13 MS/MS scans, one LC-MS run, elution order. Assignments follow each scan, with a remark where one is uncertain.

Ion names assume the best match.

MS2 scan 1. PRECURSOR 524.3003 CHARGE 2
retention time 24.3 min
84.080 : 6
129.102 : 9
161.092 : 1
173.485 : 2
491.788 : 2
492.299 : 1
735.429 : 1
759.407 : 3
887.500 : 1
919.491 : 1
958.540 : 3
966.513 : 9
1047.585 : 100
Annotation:
y(2) 161.092
y(8) 919.491
b(6) 759.407
b(7) 887.500
b(8) 958.540
prec-CH4SO 2+ 492.299
prec 1047.585
K-NH3 immonium 84.080
Peptide call: KQLM(+15.99)EIKAA, 90%
Chemical formula: C45H82N12O14S; Explained intensity: 84%; Cleavages seen: 4 of 8; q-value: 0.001; Source protein: E3 ubiquitin-protein ligase HUWE1 (HUWE1, Q7Z6Z7); Organism: Homo sapiens

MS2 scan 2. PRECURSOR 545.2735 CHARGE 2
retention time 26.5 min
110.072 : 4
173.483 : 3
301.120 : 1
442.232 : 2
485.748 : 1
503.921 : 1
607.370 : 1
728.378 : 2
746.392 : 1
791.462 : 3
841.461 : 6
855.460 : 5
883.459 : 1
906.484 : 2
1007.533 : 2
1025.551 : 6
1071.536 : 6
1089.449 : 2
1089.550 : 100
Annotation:
y(6) 728.378
y(7) 841.461
b(6) 746.392
b(7) 883.459
b(7) 2+ 442.232
b(8) 2+ 485.748
b(8)-CH4SO 906.484
a(7) 855.460
prec 1089.550
H immonium 110.072
Peptide call: TM(+15.99)LDRLHST, 90%
Chemical formula: C44H76N14O16S; Explained intensity: 84%; Cleavages seen: 5 of 8; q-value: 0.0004; Source protein: Triple functional domain protein (TRIO, O75962); Organism: Homo sapiens

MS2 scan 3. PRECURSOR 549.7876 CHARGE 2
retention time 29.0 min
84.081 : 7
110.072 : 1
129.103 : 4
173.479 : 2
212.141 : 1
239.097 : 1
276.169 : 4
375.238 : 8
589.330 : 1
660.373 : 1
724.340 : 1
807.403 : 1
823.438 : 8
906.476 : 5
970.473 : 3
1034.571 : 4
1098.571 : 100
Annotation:
y(3) 375.238
y(5) 589.330
y(6) 660.373
y(7) 823.438
y(8) 970.473
b(6) 724.340
y(8)-CH4SO 906.476
b(2)-CH4SO 212.141
prec 1098.571
K-NH3 immonium 84.081
Peptide call: KM(+15.99)YAVDTRV, 90%
Chemical formula: C47H79N13O15S; Explained intensity: 89%; Cleavages seen: 5 of 8; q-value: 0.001; Source protein: Claudin-16 (CLDN16, Q9Y5I7); Organism: Homo sapiens

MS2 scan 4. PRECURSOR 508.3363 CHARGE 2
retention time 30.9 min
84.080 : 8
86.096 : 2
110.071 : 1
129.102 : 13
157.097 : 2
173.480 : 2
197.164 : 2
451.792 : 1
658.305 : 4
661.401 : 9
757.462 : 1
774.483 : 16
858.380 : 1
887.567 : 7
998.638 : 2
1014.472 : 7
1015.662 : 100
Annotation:
y(6) 661.401
y(7) 774.483
y(8) 887.567
y(7)-NH3 757.462
prec 1015.662
K-NH3 immonium 84.080
L/I immonium 86.096
Peptide call: KLLGSTKRL, 90%
Chemical formula: C45H86N14O12; Explained intensity: 80%; Cleavages seen: 3 of 8; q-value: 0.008; Source protein: Caskin-2 (CASKIN2, Q8WXE0); Organism: Homo sapiens

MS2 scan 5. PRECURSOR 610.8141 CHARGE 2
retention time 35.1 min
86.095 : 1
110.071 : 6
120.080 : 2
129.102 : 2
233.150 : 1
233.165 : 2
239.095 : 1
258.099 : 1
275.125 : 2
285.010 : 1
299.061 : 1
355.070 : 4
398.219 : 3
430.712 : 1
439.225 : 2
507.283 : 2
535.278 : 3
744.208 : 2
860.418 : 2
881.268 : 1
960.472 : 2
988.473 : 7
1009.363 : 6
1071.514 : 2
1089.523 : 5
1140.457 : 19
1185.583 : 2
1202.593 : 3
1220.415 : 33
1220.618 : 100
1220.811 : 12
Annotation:
y(2) 233.150
y(8) 960.472
b(3) 398.219
b(4) 535.278
b(7) 860.418
b(7) 2+ 430.712
b(8) 988.473
b(9) 1089.523
b(9)-H2O 1071.514
a(2) 233.165
a(4) 507.283
prec 1220.618
L/I immonium 86.095
H immonium 110.071
F immonium 120.080
Peptide call: FLHHPNNQTL, 99%
Chemical formula: C55H81N17O15; Explained intensity: 61%; Cleavages seen: 6 of 9; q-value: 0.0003; Source protein: Nucleoporin Nup43 (NUP43, Q8NFH3); Organism: Homo sapiens

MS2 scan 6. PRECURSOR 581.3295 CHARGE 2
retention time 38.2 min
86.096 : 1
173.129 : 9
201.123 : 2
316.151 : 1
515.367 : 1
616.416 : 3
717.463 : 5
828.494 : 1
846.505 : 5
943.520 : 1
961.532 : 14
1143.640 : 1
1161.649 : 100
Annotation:
y(4) 515.367
y(5) 616.416
y(6) 717.463
y(7) 846.505
y(8) 961.532
b(2) 201.123
b(3) 316.151
y(7)-H2O 828.494
y(8)-H2O 943.520
a(2) 173.129
prec 1161.649
L/I immonium 86.096
Peptide call: SLDETTVRKL, 99%
Chemical formula: C49H88N14O18; Explained intensity: 99%; Cleavages seen: 5 of 9; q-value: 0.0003; Source protein: Protein ENL (MLLT1, Q03111); Organism: Homo sapiens

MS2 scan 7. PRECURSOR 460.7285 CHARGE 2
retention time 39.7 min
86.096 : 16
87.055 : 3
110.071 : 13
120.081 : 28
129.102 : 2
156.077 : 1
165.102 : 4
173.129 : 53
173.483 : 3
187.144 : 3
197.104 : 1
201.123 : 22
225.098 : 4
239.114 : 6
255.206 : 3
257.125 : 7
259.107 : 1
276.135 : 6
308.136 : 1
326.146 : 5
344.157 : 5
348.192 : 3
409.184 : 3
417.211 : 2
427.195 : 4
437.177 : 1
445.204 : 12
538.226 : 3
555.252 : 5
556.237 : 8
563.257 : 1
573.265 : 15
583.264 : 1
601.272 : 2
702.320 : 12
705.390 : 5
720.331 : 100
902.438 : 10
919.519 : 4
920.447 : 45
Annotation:
y(2) 257.125
y(3) 344.157
y(4) 445.204
y(5) 573.265
y(6) 720.331
y(7) 2+ 417.211
b(2) 201.123
b(3) 348.192
y(2)-H2O 239.114
y(3)-H2O 326.146
y(4)-H2O 427.195
y(5)-H2O 555.252
y(5)-NH3 556.237
y(6)-H2O 702.320
a(2) 173.129
prec 920.447
SH-CO internal 197.104
SH internal 225.098
FQ internal 276.135
L/I immonium 86.096
H immonium 110.071
F immonium 120.081
Peptide call: SLFQTSHT, 99%
Chemical formula: C40H61N11O14; Explained intensity: 88%; Cleavages seen: 6 of 7; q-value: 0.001; Source protein: Cell cycle and apoptosis regulator protein 2 (CCAR2, Q8N163); Organism: Homo sapiens

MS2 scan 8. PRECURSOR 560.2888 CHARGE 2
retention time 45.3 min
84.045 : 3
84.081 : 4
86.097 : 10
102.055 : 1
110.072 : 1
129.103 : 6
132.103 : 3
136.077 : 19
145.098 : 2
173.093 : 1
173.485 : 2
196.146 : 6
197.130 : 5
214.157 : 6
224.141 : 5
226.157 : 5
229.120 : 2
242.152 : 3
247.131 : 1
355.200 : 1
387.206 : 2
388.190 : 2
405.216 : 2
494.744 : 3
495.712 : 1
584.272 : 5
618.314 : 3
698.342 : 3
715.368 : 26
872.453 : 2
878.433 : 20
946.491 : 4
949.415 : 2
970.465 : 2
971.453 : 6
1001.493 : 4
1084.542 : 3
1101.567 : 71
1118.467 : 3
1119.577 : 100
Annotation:
y(1) 132.103
y(2) 247.131
y(5) 618.314
y(6) 715.368
y(7) 878.433
b(2) 242.152
b(3) 405.216
b(8) 2+ 494.744
y(2)-H2O 229.120
y(6)-NH3 698.342
b(2)-H2O 224.141
b(3)-H2O 387.206
b(3)-NH3 388.190
b(8)-H2O 970.465
b(8)-NH3 971.453
a(2) 214.157
prec 1119.577
PKE internal 355.200
PKEND internal 584.272
E-H2O immonium 84.045
K-NH3 immonium 84.081
L/I immonium 86.097
E immonium 102.055
Y immonium 136.077
Peptide call: QLYPKENDL, 99%
Chemical formula: C50H78N12O17; Explained intensity: 66%; Cleavages seen: 5 of 8; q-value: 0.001; Source protein: Probable helicase senataxin (SETX, Q7Z333); Organism: Homo sapiens

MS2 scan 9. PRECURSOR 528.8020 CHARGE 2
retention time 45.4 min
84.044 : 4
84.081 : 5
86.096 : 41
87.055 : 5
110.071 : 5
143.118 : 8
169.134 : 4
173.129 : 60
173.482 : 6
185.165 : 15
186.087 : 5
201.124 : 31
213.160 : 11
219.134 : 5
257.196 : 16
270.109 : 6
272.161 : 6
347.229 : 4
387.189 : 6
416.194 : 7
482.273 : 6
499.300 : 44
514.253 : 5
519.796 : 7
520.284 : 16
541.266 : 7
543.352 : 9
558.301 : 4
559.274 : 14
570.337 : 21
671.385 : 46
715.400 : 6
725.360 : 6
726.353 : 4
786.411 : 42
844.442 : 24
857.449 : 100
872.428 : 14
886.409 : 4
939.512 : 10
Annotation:
y(2) 219.134
y(3) 347.229
y(5) 543.352
y(7) 715.400
y(8) 844.442
b(2) 213.160
b(5) 514.253
b(9) 939.512
y(2)-H2O 201.124
a(2) 185.165
prec-H2O 2+ 519.796
prec-NH3 2+ 520.284
GDP internal 270.109
E-H2O immonium 84.044
K-NH3 immonium 84.081
L/I immonium 86.096
Peptide call: VLEGDPVKTV, 99%
Chemical formula: C47H81N11O16; Explained intensity: 31%; Cleavages seen: 6 of 9; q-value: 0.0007; Source protein: NEDD4-binding protein 2 (N4BP2, Q86UW6); Organism: Homo sapiens

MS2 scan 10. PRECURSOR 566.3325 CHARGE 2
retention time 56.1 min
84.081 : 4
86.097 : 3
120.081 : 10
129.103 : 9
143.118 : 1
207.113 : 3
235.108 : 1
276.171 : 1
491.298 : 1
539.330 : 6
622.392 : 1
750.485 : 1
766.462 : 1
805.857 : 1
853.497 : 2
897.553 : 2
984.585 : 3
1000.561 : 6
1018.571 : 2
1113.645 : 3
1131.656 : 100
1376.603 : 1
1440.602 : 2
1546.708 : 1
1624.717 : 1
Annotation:
y(5) 622.392
y(6) 750.485
y(7) 897.553
y(8) 984.585
b(2) 235.108
b(8) 1000.561
a(2) 207.113
prec 1131.656
K-NH3 immonium 84.081
L/I immonium 86.097
F immonium 120.081
Peptide call: FSFKKSFKL, 98%
Chemical formula: C57H86N12O12; Explained intensity: 80%; Cleavages seen: 5 of 8; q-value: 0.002; Source protein: Myristoylated alanine-rich C-kinase substrate (MARCKS, P29966); Organism: Homo sapiens

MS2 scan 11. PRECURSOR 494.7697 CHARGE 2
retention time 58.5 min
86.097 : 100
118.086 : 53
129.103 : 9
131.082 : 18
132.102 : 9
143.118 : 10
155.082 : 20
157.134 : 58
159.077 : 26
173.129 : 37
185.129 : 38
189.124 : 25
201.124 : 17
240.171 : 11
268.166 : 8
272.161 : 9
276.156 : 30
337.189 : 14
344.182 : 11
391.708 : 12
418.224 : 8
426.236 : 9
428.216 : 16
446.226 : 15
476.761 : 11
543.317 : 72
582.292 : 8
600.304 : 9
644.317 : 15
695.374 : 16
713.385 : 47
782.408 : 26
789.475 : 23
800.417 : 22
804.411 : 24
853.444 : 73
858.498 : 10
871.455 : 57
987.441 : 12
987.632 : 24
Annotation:
y(1) 118.086
y(2) 189.124
y(3) 276.156
y(6) 543.317
y(9) 804.411
b(2) 185.129
b(3) 272.161
b(5) 446.226
b(7) 600.304
b(8) 713.385
b(9) 800.417
b(10) 871.455
b(5)-H2O 428.216
b(7)-H2O 582.292
b(8)-H2O 695.374
b(9)-H2O 782.408
b(10)-H2O 853.444
a(2) 157.134
SA-CO internal 131.082
PG internal 155.082
SA internal 159.077
LS-CO internal 173.129
LS internal 201.124
PGI internal 268.166
PGISA internal 426.236
L/I immonium 86.097
Peptide call: ALSSSPGISAV, 99%
Chemical formula: C42H73N11O16; Explained intensity: 82%; Cleavages seen: 7 of 10; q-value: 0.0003; Source protein: Enhancer of polycomb homolog 2 (EPC2, Q52LR7); Organism: Homo sapiens

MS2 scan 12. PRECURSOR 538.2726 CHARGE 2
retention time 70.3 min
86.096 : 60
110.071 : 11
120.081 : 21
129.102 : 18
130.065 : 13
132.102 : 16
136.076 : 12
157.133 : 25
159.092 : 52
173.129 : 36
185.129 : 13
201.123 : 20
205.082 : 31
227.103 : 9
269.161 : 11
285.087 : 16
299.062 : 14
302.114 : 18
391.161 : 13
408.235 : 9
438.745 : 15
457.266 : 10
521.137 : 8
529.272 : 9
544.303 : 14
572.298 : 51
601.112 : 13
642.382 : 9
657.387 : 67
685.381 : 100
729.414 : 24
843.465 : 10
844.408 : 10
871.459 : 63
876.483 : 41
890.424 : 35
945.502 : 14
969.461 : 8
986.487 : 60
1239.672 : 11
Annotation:
y(2) 205.082
y(3) 391.161
b(5) 572.298
b(6) 685.381
b(7) 871.459
b(8) 986.487
b(8)-NH3 969.461
a(5) 544.303
a(6) 657.387
a(7) 843.465
WD internal 302.114
L/I immonium 86.096
W immonium 159.092
Peptide call: RIMGNIWDA, 99%
Chemical formula: C47H74N14O13S; Explained intensity: 55%; Cleavages seen: 4 of 8; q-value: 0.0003; Source protein: Nuclear pore complex protein Nup155 (NUP155, O75694); Organism: Homo sapiens
Probably co-isolated: SLFSGKPEVL, 2+, precursor 538.80. Ions: y(1) 132.102, b(2) 201.123, y(4) 457.266, y(6) 642.382, y(7) 729.414, y(8) 876.483, b(9) 945.502

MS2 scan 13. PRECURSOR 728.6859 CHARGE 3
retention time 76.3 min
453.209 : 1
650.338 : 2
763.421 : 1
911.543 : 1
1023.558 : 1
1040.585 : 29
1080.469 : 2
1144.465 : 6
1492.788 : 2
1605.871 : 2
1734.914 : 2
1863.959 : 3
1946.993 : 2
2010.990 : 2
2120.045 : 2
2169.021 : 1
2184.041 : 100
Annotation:
y(8) 1040.585
y(12) 1492.788
y(13) 1605.871
y(14) 1734.914
y(15) 1863.959
y(16) 2010.990
b(9) 1144.465
y(8)-NH3 1023.558
y(16)-CH4SO 1946.993
b(9)-CH4SO 1080.469
prec 2184.041
HSLD internal 453.209
Peptide call: (+42.01)-MM(+15.99)EELHSLDPRRQELLE, 60%; (+42.01)-M(+15.99)MEELHSLDPRRQELLE, 30%
The peaks do not settle the modification site.
Source protein: Serine/threonine-protein kinase tousled-like 2 (TLK2, Q86UE8); Organism: Homo sapiens

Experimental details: Source species: Homo sapiens. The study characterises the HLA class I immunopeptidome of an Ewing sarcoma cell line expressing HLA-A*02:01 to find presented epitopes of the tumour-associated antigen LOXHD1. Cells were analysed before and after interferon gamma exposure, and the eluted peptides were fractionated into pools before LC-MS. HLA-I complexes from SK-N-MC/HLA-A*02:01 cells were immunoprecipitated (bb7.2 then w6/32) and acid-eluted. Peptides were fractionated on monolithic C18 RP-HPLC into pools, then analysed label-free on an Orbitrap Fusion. Experimental condition: run type: fraction series; strain: SK-N-MC expressing HLA-A*02:01; material: cells; health: Ewing sarcoma; treatment: untreated; extract: HLA class I peptides (bb7.2 immunoprecipitation); fraction: 5. Keep in mind that nobody digested this sample with a protease before measuring it. Data were collected on Orbitrap Fusion.